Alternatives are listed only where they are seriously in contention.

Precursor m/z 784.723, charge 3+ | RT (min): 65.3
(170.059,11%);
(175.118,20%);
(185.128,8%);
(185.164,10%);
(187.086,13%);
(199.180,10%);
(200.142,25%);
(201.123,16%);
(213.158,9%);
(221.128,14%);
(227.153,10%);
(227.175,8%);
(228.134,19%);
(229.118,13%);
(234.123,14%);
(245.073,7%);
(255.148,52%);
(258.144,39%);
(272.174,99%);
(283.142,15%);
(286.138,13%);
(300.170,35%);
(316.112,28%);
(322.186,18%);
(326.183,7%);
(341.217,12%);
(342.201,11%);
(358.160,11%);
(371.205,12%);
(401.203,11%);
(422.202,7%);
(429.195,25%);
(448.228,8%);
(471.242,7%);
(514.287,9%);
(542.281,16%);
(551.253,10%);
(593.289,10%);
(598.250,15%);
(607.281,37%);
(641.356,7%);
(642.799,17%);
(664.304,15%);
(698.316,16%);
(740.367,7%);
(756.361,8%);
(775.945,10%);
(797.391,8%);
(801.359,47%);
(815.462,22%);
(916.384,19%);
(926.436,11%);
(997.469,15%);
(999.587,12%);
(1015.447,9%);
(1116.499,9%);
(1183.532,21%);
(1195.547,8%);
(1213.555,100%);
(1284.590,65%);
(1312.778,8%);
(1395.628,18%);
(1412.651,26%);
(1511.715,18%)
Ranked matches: {"WLAEDILVQAPTVDHSESWR": "confident, 99%"}
PTMs: none | Intensity explained: 64% | Bonds covered: 13 of 19 | Measured neutral mass: 2351.147 Da
Peaks accounted for: y1 (175.12); int(LA) (185.13); int(LV-CO) (185.16); int(IL-CO) (199.18); int(TV) (201.12); int(LV) (213.16); int(IL) (227.18); int(VQ) (228.13); int(DI) (229.12); a2 (272.17); b2 (300.17); int(AED) (316.11); int(LVQ) (341.22); int(DIL) (342.20); int(EDI) (358.16); b3 (371.21); int(LAED) (429.20); y3 (448.23); int(EDIL) (471.24); y10++ (607.28); y11++ (642.80); y5 (664.30); y12-NH3++ (698.32); y13++ (756.36); y6 (801.36); y7 (916.38); y8 (1015.45); y9 (1116.50); y10-H2O (1195.55); y10 (1213.56); y11 (1284.59); y12-NH3 (1395.63); y12 (1412.65); y13 (1511.72)

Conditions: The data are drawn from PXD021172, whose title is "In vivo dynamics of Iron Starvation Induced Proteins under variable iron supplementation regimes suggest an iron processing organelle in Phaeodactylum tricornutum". Sample organism: Phaeodactylum tricornutum. Experimental condition: material: cells. Proteins were digested with trypsin. The instrument used was Q Exactive Plus.